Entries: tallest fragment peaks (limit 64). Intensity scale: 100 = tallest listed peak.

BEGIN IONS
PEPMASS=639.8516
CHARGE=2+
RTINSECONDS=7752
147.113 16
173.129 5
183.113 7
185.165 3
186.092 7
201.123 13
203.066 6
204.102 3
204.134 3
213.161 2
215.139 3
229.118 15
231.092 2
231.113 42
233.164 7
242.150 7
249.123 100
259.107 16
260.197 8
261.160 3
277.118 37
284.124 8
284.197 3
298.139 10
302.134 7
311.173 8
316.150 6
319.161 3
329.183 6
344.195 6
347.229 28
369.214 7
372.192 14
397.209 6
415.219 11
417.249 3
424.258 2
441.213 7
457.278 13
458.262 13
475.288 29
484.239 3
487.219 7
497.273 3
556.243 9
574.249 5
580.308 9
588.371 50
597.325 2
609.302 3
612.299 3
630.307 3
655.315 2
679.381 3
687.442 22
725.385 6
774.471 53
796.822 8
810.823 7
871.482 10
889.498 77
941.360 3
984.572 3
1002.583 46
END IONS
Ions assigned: 147.11 (y1); 260.20 (y2); 347.23 (y3); 475.29 (y4); 588.37 (y5); 687.44 (y6); 774.47 (y7); 889.50 (y8); 1002.58 (y9); 277.12 (b2); 457.28 (y4-H2O); 458.26 (y4-NH3); 871.48 (y8-H2O); 984.57 (y9-H2O); 259.11 (b2-H2O); 372.19 (b3-H2O); 487.22 (b4-H2O); 574.25 (b5-H2O); 249.12 (a2); 173.13 (internal-SI-CO); 183.11 (internal-SI-H2O); 185.17 (internal-VI-CO); 201.12 (internal-SI); 203.07 (internal-DS); 213.16 (internal-VI); 229.12 (internal-LD); 233.16 (internal-FL-CO); 242.15 (internal-IQ); 261.16 (internal-FL); 284.12 (internal-DSV-H2O); 298.14 (internal-LDS-H2O); 302.13 (internal-DSV); 311.17 (internal-IQS-H2O); 316.15 (internal-LDS); 329.18 (internal-IQS); 415.22 (internal-LDSV)
Top hit: EFLDSVIQSIK, 99%
PTMs: none
Chemical formula: C58H95N13O19
Calculated monoisotopic mass: 1277.6867 Da
Matched intensity: 81%
Bond coverage: 9 of 10
Precursor neutral mass: 1277.689 Da
Residues the ladder does not order: E1-F2

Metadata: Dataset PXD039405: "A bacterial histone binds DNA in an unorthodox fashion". Recorded for this sample: organism: Bdellovibrio bacteriovorus; material: cells; extract: whole cell extract; method: Q Exactive, HCD, 120 min gradient. The digestion used trypsin. MS/MS fragmentation: HCD.